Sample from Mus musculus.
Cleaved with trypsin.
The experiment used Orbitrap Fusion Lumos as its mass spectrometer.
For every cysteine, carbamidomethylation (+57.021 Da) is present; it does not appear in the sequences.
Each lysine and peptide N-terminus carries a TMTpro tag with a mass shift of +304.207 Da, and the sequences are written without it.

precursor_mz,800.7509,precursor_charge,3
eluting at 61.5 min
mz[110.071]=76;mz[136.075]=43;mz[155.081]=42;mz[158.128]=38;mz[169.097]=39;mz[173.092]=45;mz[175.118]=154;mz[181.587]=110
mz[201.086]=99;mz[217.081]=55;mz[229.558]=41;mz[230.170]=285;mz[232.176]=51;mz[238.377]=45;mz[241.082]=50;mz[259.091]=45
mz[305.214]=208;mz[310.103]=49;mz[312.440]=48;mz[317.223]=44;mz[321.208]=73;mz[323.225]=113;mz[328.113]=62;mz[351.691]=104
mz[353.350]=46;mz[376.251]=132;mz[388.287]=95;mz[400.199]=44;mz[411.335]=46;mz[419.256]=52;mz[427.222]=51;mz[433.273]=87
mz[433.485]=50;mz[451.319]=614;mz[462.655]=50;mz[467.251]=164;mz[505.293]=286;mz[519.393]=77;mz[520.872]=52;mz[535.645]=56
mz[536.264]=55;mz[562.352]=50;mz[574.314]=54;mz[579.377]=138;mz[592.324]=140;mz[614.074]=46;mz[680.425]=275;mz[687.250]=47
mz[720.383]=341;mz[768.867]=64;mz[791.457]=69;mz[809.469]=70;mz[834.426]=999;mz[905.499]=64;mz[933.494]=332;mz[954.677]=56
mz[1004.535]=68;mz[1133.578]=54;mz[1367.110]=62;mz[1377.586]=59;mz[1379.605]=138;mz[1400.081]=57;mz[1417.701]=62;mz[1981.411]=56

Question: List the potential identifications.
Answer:
#1 AESQNVAEESELETQK | secure, 99%

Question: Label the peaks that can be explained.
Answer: {"173.092": "int. AE-CO", "201.086": "int. AE", "217.081": "int. ES", "241.082": "int. EE-H2O", "259.091": "int. EE", "305.214": "whole tag", "376.251": "b1", "451.319": "y1", "505.293": "b2", "562.352": "y2-NH3", "574.314": "b3-H2O", "579.377": "y2", "592.324": "b3", "680.425": "y3", "720.383": "b4", "791.457": "y4-H2O", "809.469": "y4", "834.426": "b5", "905.499": "a6", "933.494": "b6", "1004.535": "b7", "1133.578": "b8"}

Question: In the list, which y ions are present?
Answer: y1, y2, y3 and y4.

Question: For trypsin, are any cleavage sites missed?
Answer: Missed cleavages: none.